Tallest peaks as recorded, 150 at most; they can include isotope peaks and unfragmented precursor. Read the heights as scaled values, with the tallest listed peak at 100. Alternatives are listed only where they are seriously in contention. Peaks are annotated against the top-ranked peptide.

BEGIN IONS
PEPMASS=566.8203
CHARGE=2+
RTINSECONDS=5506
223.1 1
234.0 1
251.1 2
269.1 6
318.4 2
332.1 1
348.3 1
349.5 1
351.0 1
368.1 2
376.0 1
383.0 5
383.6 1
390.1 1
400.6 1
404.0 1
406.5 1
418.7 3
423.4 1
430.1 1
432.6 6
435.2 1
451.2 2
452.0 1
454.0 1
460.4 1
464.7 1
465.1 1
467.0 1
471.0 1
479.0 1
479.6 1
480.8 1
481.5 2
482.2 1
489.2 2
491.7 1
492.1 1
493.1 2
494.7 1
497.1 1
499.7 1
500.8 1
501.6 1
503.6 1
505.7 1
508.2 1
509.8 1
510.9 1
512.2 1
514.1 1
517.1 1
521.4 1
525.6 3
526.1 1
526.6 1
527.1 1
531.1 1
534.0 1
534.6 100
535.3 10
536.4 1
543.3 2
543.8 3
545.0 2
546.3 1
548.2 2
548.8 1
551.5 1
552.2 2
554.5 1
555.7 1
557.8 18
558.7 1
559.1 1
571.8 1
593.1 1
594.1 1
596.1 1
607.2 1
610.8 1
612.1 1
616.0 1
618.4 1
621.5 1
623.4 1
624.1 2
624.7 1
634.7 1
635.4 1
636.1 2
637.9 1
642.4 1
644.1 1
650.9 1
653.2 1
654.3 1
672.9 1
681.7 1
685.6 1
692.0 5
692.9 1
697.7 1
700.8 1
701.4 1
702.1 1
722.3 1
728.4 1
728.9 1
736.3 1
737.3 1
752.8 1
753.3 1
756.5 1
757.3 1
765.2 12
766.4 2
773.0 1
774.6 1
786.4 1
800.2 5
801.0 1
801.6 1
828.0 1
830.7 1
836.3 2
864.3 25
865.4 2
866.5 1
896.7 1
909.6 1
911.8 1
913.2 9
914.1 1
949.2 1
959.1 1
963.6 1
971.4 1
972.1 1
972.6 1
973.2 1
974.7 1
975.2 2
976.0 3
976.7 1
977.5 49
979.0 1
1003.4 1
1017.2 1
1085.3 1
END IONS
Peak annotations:
269.1  y2 +LH
368.1  y3 +V
489.2  b2 +(tmtpro)-AL
636.1  b3 +M(ox)
765.2  b4 +E
864.3  b5 +V
977.5  b6 +L
557.8  p-H2O++
865.4  b5 iso1
Best match: (tmtpro)-ALM(ox)EVLH [confident]
Chemical formula: C44[13C]7H86N10[15N]2O14S
Monoisotopic mass: 1131.6283 Da
Precursor error: -2.0 ppm
Precursor neutral mass: 1131.626 Da
Order taken from the database: A1-L2

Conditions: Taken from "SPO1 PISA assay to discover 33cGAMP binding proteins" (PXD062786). Source species: Bacillus phage SPO1. Sample conditions: material: phage-infected cell lysate; extract: soluble protein after heat treatment (PISA); multiplexed conditions: buffer control, 3′3′-cGAMP 200 µM, 3′3′-cGG 200 µM; heat gradient 48–58 °C. Digestion: trypsin. The spectra come from Orbitrap Eclipse, and fragmentation was by CID. Fragments were measured at unit resolution, so match them within 0.5 m/z.